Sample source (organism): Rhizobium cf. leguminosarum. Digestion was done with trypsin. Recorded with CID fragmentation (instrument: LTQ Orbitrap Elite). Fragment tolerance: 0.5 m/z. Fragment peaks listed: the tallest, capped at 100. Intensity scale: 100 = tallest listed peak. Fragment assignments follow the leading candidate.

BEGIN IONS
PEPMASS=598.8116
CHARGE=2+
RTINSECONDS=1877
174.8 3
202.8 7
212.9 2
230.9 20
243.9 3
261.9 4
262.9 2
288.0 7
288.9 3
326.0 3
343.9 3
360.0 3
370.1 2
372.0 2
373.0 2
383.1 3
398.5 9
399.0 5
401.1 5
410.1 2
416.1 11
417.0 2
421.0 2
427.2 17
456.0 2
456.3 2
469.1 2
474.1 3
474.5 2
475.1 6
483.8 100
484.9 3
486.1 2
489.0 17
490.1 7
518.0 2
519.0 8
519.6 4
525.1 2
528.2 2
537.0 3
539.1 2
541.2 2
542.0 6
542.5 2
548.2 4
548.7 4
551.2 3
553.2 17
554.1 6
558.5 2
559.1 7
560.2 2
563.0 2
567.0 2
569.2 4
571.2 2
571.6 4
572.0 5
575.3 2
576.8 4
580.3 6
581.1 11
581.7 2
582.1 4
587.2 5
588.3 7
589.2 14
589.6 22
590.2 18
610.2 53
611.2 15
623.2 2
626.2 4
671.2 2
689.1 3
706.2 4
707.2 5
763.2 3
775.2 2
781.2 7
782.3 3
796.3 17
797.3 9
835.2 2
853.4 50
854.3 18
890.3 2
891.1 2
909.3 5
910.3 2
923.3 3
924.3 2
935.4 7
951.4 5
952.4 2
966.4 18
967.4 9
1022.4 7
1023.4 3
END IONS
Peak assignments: y(2) (288.0); y(3) (416.1); y(4) (553.2); y(5) (610.2); y(6) (796.3); y(6)²⁺ (398.5); y(7) (853.4); y(7)²⁺ (427.2); y(8) (966.4); y(8)²⁺ (483.8); b(2) (230.9); b(4) (401.1); b(5) (587.2); b(7) (781.2); b(8) (909.3); b(9) (1022.4); b(2)-H2O (212.9); b(3)-H2O (326.0); b(4)-H2O (383.1); b(5)-H2O (569.2); b(6)-H2O (626.2); b(7)-H2O (763.2); a(5) (559.1); p-H2O²⁺ (589.6); y(3) isotope (417.0); y(4) isotope (554.1); y(5) isotope (611.2); b(7) isotope (782.3); y(6) isotope (797.3); y(7) isotope (854.3); b(8) isotope (910.3); y(8) isotope (967.4); b(9) isotope (1023.4)
Candidate peptides:
1. TEIGWGHQIR: 99%
Modifications: none; Elemental formula: C53H81N17O15; Calculated monoisotopic mass: 1195.6098 Da; Precursor mass error: -1.0 ppm; Matched intensity: 64%